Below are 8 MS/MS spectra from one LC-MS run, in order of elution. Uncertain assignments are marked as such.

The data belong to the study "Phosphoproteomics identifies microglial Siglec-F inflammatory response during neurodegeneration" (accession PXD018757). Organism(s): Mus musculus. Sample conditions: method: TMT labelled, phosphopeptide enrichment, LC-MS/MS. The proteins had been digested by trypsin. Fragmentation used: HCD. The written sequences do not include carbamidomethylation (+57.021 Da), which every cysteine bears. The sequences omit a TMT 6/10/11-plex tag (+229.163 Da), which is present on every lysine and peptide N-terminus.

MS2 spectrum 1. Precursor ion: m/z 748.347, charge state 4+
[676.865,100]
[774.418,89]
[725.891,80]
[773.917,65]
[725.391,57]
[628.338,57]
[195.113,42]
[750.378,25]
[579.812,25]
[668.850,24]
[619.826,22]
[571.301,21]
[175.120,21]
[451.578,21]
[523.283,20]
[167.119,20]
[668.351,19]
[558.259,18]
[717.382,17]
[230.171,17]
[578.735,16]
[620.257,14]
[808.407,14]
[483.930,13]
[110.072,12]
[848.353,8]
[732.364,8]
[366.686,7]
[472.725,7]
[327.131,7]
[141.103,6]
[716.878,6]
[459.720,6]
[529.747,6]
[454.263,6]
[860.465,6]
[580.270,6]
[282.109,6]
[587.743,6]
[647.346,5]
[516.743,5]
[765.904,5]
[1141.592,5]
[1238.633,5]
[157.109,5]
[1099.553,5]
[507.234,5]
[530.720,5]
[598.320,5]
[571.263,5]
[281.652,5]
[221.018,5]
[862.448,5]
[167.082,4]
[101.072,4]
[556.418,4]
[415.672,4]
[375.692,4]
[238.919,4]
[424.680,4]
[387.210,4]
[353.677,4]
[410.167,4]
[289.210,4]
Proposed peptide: SHSGT[Phospho]S[Phospho]PDNTAPPPPPPRPQPSHSR
Confidence in the match: 45%
Competing matches: SHS[Phospho]GTS[Phospho]PDNTAPPPPPPRPQPSHSR - 35%; SHS[Phospho]GT[Phospho]SPDNTAPPPPPPRPQPSHSR - 10%; S[Phospho]HSGTS[Phospho]PDNTAPPPPPPRPQPSHSR - 5%
The fragments leave the site open.
Annotated peaks (best match):
y12^2 676.865
y14^2 iso1 774.418
y13^2 iso1 725.891
y14^2 773.917
y13^2 725.391
y11^2 628.338
internal-PP 195.113
y10^2 579.812
y12-NH3^2 iso1 668.850
y11-NH3^2 619.826
y10-NH3^2 571.301
y1 175.120
y12^3 451.578
b3-H2O 523.283
internal-PP-CO 167.119
y12-NH3^2 668.351
tag ion 230.171
y7 808.407
y13^3 483.930
imm. H 110.072
b6-H3PO4 848.353
internal-PDN 327.131
y13-NH3^2 716.878
b2 454.263
b9-H3PO4^2 587.743
y10-NH3 1141.592
y11-NH3 1238.633
y1-H2O 157.109
b8-H3PO4^2 530.720
b4 598.320
imm. Q 101.072
b6-H3PO4^2 424.680
a1 289.210

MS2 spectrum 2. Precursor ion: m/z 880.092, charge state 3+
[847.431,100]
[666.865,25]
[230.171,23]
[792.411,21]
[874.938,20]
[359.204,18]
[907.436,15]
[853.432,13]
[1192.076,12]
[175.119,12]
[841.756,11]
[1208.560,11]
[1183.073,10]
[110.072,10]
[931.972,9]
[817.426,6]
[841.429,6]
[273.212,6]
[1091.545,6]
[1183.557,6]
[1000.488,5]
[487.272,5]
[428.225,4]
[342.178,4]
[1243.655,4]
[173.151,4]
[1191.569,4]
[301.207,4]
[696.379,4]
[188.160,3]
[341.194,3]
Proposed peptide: AGESANTKDSVDDNHLS[Phospho]PSR
Confidence in the match: 99%
Modifications: phosphorylation on S17
Bonds covered: 8 of 19
Order taken from the database: G2-E3, S4-D9, S10-D12, N14-H15, L16-S17, P18-S19
Annotated peaks:
precursor-H3PO4^3 847.431
b9^2 666.865
tag ion 230.171
y7-H3PO4 792.411
b13^2 874.938
y3 359.204
y8-H3PO4 907.436
y1 175.119
y11-H3PO4 1208.560
imm. H 110.072
b12^2 817.426
a1 273.212
b17-H3PO4^2 1091.545
b15^2 1000.488
b3 487.272
y4-H3PO4 428.225
y3-NH3 342.178
b1 301.207
y3-H2O 341.194

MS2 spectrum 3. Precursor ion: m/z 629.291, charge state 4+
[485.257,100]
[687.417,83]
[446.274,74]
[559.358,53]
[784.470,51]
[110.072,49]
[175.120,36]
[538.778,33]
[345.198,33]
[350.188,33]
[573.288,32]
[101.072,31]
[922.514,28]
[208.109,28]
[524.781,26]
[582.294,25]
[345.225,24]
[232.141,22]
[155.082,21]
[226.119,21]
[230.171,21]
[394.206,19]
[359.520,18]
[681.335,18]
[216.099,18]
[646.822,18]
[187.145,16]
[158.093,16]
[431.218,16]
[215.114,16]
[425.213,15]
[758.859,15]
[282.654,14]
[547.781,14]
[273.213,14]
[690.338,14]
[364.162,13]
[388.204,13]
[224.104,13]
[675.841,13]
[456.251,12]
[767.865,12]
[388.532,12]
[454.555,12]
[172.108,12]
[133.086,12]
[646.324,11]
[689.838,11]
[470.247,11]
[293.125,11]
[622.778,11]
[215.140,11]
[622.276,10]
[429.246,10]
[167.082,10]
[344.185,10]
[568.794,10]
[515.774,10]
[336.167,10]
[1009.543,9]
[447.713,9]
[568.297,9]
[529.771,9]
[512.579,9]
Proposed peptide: DAS[Phospho]PGRGSHSQSSS[Phospho]PGALTLGR
Confidence in the match: 80%
Competing matches: DAS[Phospho]PGRGSHSQSS[Phospho]SPGALTLGR - 15%
The fragments leave the site open.
Annotated peaks (best match):
b3-H3PO4 485.257
y7 687.417
y4 446.274
y5 559.358
y8 784.470
imm. H 110.072
y1 175.120
b9-H3PO4^2 538.778
b1 345.198
imm. Q 101.072
b10-H3PO4^2 582.294
y3 345.225
y2 232.141
internal-PG 155.082
internal-PGA 226.119
tag ion 230.171
internal-SQ 216.099
b11-H3PO4^2 iso1 646.822
internal-LT-CO 187.145
y1-NH3 158.093
y2-NH3 215.114
b12-H3PO4^2 iso1 690.338
b11-H3PO4^2 646.324
b12-H3PO4^2 689.838
b8-H3PO4^2 470.247
b10-H2O^2 iso1 622.778
internal-LT 215.140
b10-H2O^2 622.276
y4-NH3 429.246

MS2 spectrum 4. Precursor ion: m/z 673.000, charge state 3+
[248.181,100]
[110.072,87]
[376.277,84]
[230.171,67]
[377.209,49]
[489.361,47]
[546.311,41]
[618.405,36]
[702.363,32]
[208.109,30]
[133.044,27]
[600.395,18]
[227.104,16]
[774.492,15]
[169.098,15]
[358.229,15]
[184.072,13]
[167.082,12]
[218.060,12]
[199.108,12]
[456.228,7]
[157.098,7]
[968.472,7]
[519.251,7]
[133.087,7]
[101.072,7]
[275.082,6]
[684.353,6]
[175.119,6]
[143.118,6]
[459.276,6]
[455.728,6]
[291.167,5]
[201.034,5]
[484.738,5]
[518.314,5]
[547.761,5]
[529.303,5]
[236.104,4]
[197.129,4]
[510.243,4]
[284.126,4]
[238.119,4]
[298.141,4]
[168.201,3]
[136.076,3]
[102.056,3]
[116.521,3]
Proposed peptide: QTSSS[Phospho]PEGCGVEIK
Confidence in the match: 75%
Competing matches: QTSS[Phospho]SPEGCGVEIK - 25%
The fragments leave the site open.
Annotated peaks (best match):
y1 376.277
tag ion 230.171
y2 489.361
b3 546.311
y3 618.405
b5-H3PO4 702.363
imm. C(cam) 133.044
y3-H2O 600.395
y5 774.492
b1 358.229
imm. Q 101.072
internal-GCG 275.082
b2 459.276
a3 518.314
internal-PEG 284.126
imm. E 102.056

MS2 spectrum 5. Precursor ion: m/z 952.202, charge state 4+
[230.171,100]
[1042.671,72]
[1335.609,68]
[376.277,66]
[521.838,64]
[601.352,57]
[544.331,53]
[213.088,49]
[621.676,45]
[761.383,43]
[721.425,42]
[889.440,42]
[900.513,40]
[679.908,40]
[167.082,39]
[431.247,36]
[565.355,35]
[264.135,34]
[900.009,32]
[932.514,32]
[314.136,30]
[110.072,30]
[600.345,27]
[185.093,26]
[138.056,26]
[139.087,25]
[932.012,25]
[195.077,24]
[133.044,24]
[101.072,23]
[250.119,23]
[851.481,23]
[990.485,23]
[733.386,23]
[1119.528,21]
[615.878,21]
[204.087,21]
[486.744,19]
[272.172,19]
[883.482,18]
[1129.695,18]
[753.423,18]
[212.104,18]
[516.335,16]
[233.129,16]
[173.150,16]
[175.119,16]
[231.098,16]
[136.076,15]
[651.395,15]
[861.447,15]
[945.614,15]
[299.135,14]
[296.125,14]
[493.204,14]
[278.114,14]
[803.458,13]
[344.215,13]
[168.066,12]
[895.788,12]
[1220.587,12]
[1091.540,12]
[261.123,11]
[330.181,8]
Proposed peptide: GGSLGCQTETDPDTQS[Phospho]PPYM[Oxidation]GATSPPKDK
Confidence in the match: 85%
Competing matches: GGSLGCQTETDPDT[Phospho]QSPPYM[Oxidation]GATSPPKDK - 15%
The fragments leave the site open.
Modifications: phosphorylation on S16 and oxidation on M20
Bonds covered: 20 of 28
Order taken from the database: G1-G2, P12-S16, P18-Y19, P26-D28
Annotated peaks (best match):
tag ion 230.171
y5 1042.671
b11 1335.609
y1 376.277
y5^2 521.838
b5 601.352
b4 544.331
internal-DP 213.088
y13^3 621.676
b6 761.383
y10-CH4SO^2 721.425
b7 889.440
y13-CH4SO^2 iso1 900.513
y9^2 679.908
internal-SP-H2O 167.082
b3 431.247
y6^2 565.355
y13-CH4SO^2 900.009
y13^2 iso1 932.514
internal-TDP 314.136
internal-SP 185.093
y13^2 932.012
imm. C(cam) 133.044
imm. Q 101.072
y12-CH4SO^2 851.481
b8 990.485
a6 733.386
b9 1119.528
y7^2 615.878
y12^2 883.482
y6 1129.695
y10^2 753.423
a4 516.335
internal-PY-CO 233.129
internal-TE 231.098
imm. Y 136.076
y8^2 651.395
a7 861.447
y4 945.614
internal-TDP-H2O 296.125
b2 344.215
b10 1220.587
a9 1091.540
internal-PY 261.123

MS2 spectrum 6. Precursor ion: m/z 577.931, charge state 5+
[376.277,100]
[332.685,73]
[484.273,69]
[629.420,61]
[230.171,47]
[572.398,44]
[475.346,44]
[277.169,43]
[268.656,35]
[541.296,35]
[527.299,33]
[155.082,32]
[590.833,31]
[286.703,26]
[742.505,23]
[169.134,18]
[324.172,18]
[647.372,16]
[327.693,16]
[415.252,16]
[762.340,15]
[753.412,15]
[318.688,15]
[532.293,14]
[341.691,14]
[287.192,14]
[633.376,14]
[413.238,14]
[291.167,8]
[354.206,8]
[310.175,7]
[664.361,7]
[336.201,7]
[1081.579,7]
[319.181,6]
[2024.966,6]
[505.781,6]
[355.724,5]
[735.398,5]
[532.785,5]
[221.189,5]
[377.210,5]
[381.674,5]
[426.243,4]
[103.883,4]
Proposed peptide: GQS[Phospho]PTAPGPTKDQGAVLLGPVK
Confidence in the match: 90%
Modifications: phosphorylation on S3
Bonds covered: 7 of 21
Order taken from the database: S3-L17
Annotated peaks:
y1 376.277
b3-H3PO4 484.273
y4 629.420
tag ion 230.171
y3 572.398
y2 475.346
internal-PG 155.082
y3^2 286.703
y5 742.505
b2 415.252
b5-H2O 762.340
b6-H3PO4 753.412
b1 287.192

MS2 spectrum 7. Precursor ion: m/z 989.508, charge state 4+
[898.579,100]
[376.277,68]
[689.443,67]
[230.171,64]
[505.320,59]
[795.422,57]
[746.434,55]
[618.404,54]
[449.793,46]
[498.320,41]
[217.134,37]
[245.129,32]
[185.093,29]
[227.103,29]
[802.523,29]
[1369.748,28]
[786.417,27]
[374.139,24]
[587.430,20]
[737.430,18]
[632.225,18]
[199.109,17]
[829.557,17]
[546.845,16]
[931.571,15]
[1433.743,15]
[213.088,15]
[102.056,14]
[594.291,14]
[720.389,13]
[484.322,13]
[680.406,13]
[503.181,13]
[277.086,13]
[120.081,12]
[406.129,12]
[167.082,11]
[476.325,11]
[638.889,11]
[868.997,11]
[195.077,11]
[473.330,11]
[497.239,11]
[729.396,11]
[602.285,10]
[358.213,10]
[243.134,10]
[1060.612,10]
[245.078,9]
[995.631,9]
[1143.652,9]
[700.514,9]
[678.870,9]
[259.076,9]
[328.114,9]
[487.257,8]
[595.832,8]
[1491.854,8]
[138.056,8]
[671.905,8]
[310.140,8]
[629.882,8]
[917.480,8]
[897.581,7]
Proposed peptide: KLES[Phospho]PPPSTNPFLEDETTPEM[Oxidation]EELALEK
Confidence in the match: 99%
Modifications: phosphorylation on S4 and oxidation on M21
Bonds covered: 14 of 27
Order taken from the database: S4-P6, P7-N10, P11-F12, L13-T18, P19-M21
Annotated peaks:
b4-H3PO4 898.579
y1 376.277
y4 689.443
tag ion 230.171
y2 505.320
b10^2 795.422
b10-H3PO4^2 746.434
y3 618.404
b4-H3PO4^2 449.793
b5-H3PO4^2 498.320
internal-PF-CO 217.134
internal-PF 245.129
internal-PS 185.093
internal-PE 227.103
y5 802.523
y10-CH4SO 1369.748
b10-H2O^2 786.417
internal-PEM[Oxidation] 374.139
b1 587.430
internal-PEM[Oxidation]EE 632.225
internal-TP 199.109
b3 829.557
b6-H3PO4^2 546.845
y6 931.571
y10 1433.743
imm. E 102.056
internal-PPPSTN 594.291
internal-PEM[Oxidation]E 503.181
internal-EM[Oxidation] 277.086
imm. F 120.081
internal-EM[Oxidation]E 406.129
internal-PS-H2O 167.082
b8-H3PO4^2 638.889
internal-PPSTN 497.239
b9-H2O^2 729.396
internal-PFLED 602.285
internal-PFL 358.213
internal-LE 243.134
y7 1060.612
internal-ED 245.078
b5-H3PO4 995.631
y8-CH4SO 1143.652
b2 700.514
b8-H2O^2 678.870
internal-EM[Oxidation]-H2O 259.076
internal-PFLE 487.257
b6^2 595.832
b10-H3PO4 1491.854
b12^2 917.480

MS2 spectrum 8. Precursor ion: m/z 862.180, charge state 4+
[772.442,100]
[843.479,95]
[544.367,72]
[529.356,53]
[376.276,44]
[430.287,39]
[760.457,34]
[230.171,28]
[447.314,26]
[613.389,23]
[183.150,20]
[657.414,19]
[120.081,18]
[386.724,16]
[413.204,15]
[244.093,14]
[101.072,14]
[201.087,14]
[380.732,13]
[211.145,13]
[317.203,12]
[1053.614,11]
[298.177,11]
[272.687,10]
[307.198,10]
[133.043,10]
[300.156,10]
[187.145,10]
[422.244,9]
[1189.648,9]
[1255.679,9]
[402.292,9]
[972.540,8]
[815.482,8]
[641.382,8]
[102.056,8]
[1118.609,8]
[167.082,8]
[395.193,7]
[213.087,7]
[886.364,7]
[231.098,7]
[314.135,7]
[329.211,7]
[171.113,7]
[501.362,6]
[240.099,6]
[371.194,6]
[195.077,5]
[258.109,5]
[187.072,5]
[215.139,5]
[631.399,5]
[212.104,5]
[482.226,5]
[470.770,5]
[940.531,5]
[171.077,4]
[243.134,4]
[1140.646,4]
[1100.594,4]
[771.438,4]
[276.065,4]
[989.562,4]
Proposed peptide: SLVQDAPLSDCTETIEGLAEQTFS[Phospho]PAK
Confidence in the match: 99%
Modifications: phosphorylation on S24
Bonds covered: 13 of 26
Order taken from the database: C11-S24
Annotated peaks:
b5 772.442
b6 843.479
y3 544.367
b3 529.356
y1 376.276
b2 430.287
y5-H3PO4 760.457
tag ion 230.171
y2 447.314
y4-H3PO4 613.389
internal-PL-CO 183.150
b4 657.414
imm. F 120.081
internal-PLSD 413.204
internal-QD 244.093
imm. Q 101.072
internal-AE 201.087
y5-H3PO4^2 380.732
internal-PL 211.145
b1 317.203
b8 1053.614
internal-PLS 298.177
y3^2 272.687
y4-H3PO4^2 307.198
imm. C(cam) 133.043
internal-IEG 300.156
internal-TI-CO 187.145
y9-H3PO4 1189.648
b10 1255.679
a2 402.292
a6 815.482
imm. E 102.056
y8-H3PO4 1118.609
internal-TE-H2O 213.087
internal-TE 231.098
internal-GL 171.113
a3 501.362
internal-EQ-H2O 240.099
internal-EGLA 371.194
internal-EQ 258.109
internal-DA 187.072
internal-TI 215.139
b7 940.531
internal-IE 243.134
b9 1140.646
internal-DC 276.065
y7-H3PO4 989.562